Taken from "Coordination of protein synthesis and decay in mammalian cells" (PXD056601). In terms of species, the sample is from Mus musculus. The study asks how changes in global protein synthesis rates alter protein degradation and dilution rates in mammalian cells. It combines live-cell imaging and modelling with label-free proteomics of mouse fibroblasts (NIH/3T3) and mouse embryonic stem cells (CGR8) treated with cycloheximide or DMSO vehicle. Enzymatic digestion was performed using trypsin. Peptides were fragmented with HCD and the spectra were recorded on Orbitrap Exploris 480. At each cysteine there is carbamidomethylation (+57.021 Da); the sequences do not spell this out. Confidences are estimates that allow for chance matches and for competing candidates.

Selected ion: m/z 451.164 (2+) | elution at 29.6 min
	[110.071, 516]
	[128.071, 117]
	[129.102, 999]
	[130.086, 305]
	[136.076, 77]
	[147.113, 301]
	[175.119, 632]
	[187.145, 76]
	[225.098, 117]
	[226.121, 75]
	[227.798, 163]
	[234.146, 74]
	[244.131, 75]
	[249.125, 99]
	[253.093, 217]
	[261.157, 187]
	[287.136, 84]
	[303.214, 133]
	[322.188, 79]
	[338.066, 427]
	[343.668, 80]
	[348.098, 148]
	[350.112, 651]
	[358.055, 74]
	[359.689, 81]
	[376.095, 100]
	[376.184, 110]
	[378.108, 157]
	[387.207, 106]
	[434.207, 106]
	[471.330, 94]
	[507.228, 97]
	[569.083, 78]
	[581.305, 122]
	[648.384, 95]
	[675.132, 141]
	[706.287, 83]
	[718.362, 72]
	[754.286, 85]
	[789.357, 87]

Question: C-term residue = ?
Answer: Lysine, written K.

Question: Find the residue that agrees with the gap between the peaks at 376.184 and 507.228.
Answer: Observed difference: 131.044. Matching residue: methionine (M). Residue mass: 131.040.

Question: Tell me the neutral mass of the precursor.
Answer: Mass (neutral) 900.313 Da, computed as (m/z − 1.00728) × 2.

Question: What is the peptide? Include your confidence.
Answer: M[+15.9949]SCMDNK (almost certain)

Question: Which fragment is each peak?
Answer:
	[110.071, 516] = ?
	[128.071, 117] = ?
	[129.102, 999] = y1-H2O+
	[130.086, 305] = y1-NH3+
	[136.076, 77] = ?
	[147.113, 301] = y1+
	[175.119, 632] = ?
	[187.145, 76] = ?
	[225.098, 117] = ?
	[226.121, 75] = ?
	[227.798, 163] = ?
	[234.146, 74] = ?
	[244.131, 75] = y2-NH3+
	[249.125, 99] = ?
	[253.093, 217] = ?
	[261.157, 187] = y2+
	[287.136, 84] = ?
	[303.214, 133] = ?
	[322.188, 79] = ?
	[338.066, 427] = ?
	[343.668, 80] = ?
	[348.098, 148] = ?
	[350.112, 651] = ?
	[358.055, 74] = ?
	[359.689, 81] = ?
	[376.095, 100] = ?
	[376.184, 110] = y3+
	[378.108, 157] = ?
	[387.207, 106] = ?
	[434.207, 106] = ?
	[471.330, 94] = ?
	[507.228, 97] = y4+
	[569.083, 78] = ?
	[581.305, 122] = ?
	[648.384, 95] = ?
	[675.132, 141] = ?
	[706.287, 83] = ?
	[718.362, 72] = ?
	[754.286, 85] = y6+
	[789.357, 87] = ?

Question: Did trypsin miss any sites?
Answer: None.

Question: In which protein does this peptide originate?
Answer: Filamin-A (Flna, Q8BTM8), residues 1400 to 1406.

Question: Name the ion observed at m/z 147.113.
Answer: m/z 147.113 = y1+; the last residue (K), charge 1+.

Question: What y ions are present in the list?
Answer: y1, y2, y3, y4 and y6.